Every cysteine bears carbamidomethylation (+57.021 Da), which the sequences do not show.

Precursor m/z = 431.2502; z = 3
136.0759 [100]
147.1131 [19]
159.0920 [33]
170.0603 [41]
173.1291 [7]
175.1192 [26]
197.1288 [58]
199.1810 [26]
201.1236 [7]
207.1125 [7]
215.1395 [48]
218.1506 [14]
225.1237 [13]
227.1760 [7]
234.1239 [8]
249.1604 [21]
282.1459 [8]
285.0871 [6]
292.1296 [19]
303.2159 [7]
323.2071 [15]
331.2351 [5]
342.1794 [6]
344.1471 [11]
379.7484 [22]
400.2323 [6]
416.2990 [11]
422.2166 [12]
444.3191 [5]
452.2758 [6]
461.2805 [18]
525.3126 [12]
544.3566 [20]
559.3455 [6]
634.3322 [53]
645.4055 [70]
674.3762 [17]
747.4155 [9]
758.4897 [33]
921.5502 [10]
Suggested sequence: EIGAYLTQLKR
ID confidence: 0.99
Competing matches: nothing close
Formula: C58H98N16O17; Matched intensity: 53%; Taxon: Bombyx mori; Precursor neutral mass: 1290.729 Da; Residues whose order the peaks leave open: E1-I2, G3-A4
Fragment annotation:
136.0759 [100] <imm Y>
147.1131 [19] <?>
159.0920 [33] <?>
170.0603 [41] <?>
173.1291 [7] <?>
175.1192 [26] <y1>
197.1288 [58] <?>
199.1810 [26] <?>
201.1236 [7] <?>
207.1125 [7] <?>
215.1395 [48] <a2>
218.1506 [14] <?>
225.1237 [13] <b2-H2O>
227.1760 [7] <?>
234.1239 [8] <?>
249.1604 [21] <?>
282.1459 [8] <b3-H2O>
285.0871 [6] <?>
292.1296 [19] <internal-GAY>
303.2159 [7] <y2>
323.2071 [15] <y5++>
331.2351 [5] <?>
342.1794 [6] <?>
344.1471 [11] <?>
379.7484 [22] <y6++>
400.2323 [6] <?>
416.2990 [11] <y3>
422.2166 [12] <?>
444.3191 [5] <?>
452.2758 [6] <y7-H2O++>
461.2805 [18] <y7++>
525.3126 [12] <y9++>
544.3566 [20] <y4>
559.3455 [6] <?>
634.3322 [53] <?>
645.4055 [70] <y5>
674.3762 [17] <?>
747.4155 [9] <?>
758.4897 [33] <y6>
921.5502 [10] <y7>
Another precursor seems to contribute: WDDLLAK, charge 2, m/z 430.73; its peaks: 147.11 (y1), 218.15 (y2), 331.24 (y3), 444.32 (y4), 559.35 (y5), 674.38 (y6)

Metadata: The sample material stems from Bombyx mori. The peptides result from digestion with trypsin. Instrument: Orbitrap Exploris 480 (fragmentation by HCD).